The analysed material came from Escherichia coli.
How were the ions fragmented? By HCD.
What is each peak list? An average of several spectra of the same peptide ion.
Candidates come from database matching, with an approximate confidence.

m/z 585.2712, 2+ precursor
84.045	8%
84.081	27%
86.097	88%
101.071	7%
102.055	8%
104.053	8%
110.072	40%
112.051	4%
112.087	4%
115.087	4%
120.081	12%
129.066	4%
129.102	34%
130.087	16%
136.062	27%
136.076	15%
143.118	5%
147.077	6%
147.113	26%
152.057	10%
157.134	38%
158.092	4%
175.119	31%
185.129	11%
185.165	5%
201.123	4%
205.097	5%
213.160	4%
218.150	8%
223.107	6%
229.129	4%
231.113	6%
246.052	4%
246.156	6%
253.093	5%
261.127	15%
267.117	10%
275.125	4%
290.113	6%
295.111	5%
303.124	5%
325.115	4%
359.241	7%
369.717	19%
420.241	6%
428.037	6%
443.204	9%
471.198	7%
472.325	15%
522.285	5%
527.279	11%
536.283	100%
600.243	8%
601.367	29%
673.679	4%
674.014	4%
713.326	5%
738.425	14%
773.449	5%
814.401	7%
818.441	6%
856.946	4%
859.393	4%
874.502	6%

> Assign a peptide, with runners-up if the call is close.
{"S[Phospho]YTHELIAR": "95%"}

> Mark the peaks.
  84.045 imm(E-H2O)
  86.097 imm(L/I)
  102.055 imm(E)
  110.072 imm(H)
  112.087 imm(R-NH3)
  136.076 imm(Y)
  157.134 internal IA-CO
  158.092 y1-NH3
  175.119 y1
  185.129 internal IA
  229.129 y2-NH3
  246.156 y2
  359.241 y3
  369.717 y6^2+
  420.241 y7^2+
  471.198 b4-H3PO4
  472.325 y4
  536.283 precursor-H3PO4^2+
  600.243 b5-H3PO4
  601.367 y5
  713.326 b6-H3PO4
  738.425 y6

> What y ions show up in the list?
y1, y2, y3, y4, y5, y6 and y7.

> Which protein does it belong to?
Glutamate racemase (murI, P22634), residues 142 to 150.

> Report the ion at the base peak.
The peak at m/z 536.283 comes from precursor-H3PO4^2+, that is, the whole peptide after loss of phosphoric acid.